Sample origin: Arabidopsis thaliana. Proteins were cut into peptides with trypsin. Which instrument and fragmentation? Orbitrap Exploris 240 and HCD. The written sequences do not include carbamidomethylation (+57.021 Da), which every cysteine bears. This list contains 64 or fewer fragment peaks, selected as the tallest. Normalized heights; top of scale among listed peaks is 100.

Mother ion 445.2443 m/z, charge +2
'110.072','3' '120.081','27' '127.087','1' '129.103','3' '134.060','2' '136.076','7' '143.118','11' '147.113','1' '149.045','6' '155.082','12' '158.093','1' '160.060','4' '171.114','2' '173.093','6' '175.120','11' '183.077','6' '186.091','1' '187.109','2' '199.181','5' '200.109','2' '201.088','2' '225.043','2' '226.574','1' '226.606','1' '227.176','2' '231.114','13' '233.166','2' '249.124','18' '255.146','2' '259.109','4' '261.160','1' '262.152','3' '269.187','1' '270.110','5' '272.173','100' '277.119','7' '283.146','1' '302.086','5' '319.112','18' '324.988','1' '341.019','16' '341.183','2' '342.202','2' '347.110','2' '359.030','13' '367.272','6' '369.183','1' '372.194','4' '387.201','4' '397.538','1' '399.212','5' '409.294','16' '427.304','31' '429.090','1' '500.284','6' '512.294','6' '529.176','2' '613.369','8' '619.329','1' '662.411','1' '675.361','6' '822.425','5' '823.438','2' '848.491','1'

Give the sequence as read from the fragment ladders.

With a charge of 2+, the precursor at m/z 445.2443 amounts to 888.474 Da as a neutral molecule.

y ions: C-terminus first, starting mass water plus a proton (19.018):
y1 175.120: +156.102 = R
y2 272.173: +97.053 = P
y3 387.201: +115.028 = D
y4 500.284: +113.083 = L/I
y5 613.369: +113.085 = L/I
Spacing between the final y ion and MH+: 276.11 = tentatively E + F, order unknown

Partial sequence: {276.11}LLDPR. Any L could be I.

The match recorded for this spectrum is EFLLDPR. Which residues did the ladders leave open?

276.11 = EF (calculated 276.111)
Whole peptide: calculated 888.471 Da, measured 888.474.

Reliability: very high, 99%
Interpreted peaks:
y1: 175.120
y2: 272.173
y3: 387.201
y4: 500.284
y5: 613.369
b2: 277.119
y1-NH3: 158.093
y2-NH3: 255.146
b2-H2O: 259.109
b3-H2O: 372.194
a2: 249.124
internal LL-CO: 199.181
internal LL: 227.176
internal FL-CO: 233.166
internal FL: 261.160
internal LLD: 342.202
Imm-F: 120.081